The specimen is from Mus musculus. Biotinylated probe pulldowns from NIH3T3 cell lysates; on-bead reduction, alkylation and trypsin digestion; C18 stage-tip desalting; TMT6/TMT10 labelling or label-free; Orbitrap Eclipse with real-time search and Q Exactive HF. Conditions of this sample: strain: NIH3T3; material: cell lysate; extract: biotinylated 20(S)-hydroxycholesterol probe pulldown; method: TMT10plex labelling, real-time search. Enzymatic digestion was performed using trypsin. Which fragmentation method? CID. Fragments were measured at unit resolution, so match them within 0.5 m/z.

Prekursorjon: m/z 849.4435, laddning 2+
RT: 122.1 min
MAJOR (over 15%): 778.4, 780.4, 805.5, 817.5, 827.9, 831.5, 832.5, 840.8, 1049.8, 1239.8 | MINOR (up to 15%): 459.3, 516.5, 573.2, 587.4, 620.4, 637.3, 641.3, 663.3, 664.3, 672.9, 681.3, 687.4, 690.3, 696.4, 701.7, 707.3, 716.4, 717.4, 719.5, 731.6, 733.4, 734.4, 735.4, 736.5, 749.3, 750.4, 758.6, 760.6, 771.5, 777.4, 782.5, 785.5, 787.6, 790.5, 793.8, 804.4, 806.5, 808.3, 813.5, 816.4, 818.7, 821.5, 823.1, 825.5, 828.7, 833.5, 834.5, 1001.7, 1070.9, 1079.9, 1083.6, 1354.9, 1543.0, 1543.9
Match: (tmt)-NDGVGQISGFYVGR, fairly confident
Molecular formula: C72[13C]4H117N20[15N]O23
Monoisotopic mass: 1696.8736 Da
Error: -0.7 ppm
Bonds covered: 6 of 13
Source protein: Ferroptosis suppressor protein 1 (Aifm2, Q8BUE4)
Protein's organism: Mus musculus
Fragment ions: [(459.3, "b2+"), (516.5, "b3+"), (587.4, "a4+"), (620.4, "y12++"), (641.3, "y5+"), (681.3, "y6-NH3+"), (782.5, "b6-H2O+"), (785.5, "y7+"), (840.8, "precursor-H2O++"), (1083.6, "y10+"), (1239.8, "y12+"), (1354.9, "y13+")]